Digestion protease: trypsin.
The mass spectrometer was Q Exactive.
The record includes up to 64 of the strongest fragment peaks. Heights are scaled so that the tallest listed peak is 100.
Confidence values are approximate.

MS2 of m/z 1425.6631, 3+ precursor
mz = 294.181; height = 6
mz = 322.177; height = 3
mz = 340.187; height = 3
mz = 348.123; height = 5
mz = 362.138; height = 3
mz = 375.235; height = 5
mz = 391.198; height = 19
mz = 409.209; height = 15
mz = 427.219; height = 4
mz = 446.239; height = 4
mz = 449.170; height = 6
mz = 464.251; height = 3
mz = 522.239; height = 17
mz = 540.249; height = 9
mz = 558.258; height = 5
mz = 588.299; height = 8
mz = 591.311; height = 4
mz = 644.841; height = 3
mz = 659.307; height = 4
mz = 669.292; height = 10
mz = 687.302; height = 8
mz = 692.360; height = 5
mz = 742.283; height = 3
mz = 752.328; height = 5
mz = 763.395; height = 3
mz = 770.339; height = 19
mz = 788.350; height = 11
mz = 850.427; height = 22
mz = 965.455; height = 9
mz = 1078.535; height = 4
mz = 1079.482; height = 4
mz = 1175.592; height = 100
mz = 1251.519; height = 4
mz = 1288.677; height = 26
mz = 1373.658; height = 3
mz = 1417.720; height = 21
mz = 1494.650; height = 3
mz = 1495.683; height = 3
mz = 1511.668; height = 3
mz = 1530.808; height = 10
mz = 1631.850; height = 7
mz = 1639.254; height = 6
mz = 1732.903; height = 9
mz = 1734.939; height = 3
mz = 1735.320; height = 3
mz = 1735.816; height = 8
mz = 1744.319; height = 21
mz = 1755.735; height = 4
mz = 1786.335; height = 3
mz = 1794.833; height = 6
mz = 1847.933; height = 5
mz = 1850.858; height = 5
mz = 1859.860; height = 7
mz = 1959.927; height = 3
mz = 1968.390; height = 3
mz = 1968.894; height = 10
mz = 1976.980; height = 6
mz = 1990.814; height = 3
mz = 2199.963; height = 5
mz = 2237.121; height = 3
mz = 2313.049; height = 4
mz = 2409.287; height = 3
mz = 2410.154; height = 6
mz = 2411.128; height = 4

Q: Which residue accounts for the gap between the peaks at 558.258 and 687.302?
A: Gap of 129.044 observed, consistent with residue mass 129.043 for glutamate (E).

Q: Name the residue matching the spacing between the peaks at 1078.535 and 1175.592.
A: Gap of 97.057 observed, consistent with residue mass 97.053 for proline (P).

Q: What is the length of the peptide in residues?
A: Number of residues: 39.

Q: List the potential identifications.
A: EPISMETPIGDDEDSHLGDFIEDTTLELPLDSATSESLR - confident

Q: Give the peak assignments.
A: 375.235 -> y3 | 591.311 -> y5 | 692.360 -> y6 | 763.395 -> y7 | 850.427 -> y8 | 965.455 -> y9 | 1078.535 -> y10 | 1175.592 -> y11 | 588.299 -> y11++ | 1288.677 -> y12 | 644.841 -> y12++ | 1417.720 -> y13 | 1530.808 -> y14 | 1631.850 -> y15 | 1732.903 -> y16 | 1847.933 -> y17 | 1976.980 -> y18 | 2237.121 -> y20 | 1639.254 -> y30++ | 1744.319 -> y32++ | 1794.833 -> y33++ | 1968.390 -> y36++ | 340.187 -> b3 | 427.219 -> b4 | 558.258 -> b5 | 687.302 -> b6 | 788.350 -> b7 | 1959.927 -> y18-NH3 | 1735.320 -> y32-H2O++ | 1735.816 -> y32-NH3++ | 1786.335 -> y33-NH3++ | 1850.858 -> y34-NH3++ | 322.177 -> b3-H2O | 409.209 -> b4-H2O | 540.249 -> b5-H2O | 669.292 -> b6-H2O | 770.339 -> b7-H2O | 659.307 -> a6 | 348.123 -> int SME | 362.138 -> int MET | 449.170 -> int SMET | 1968.894 -> y36++ M+1

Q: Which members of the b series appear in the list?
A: b3, b4, b5, b6 and b7.

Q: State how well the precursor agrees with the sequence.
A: From the calculated m/z, 1425.6601, an error of +2.1 ppm follows.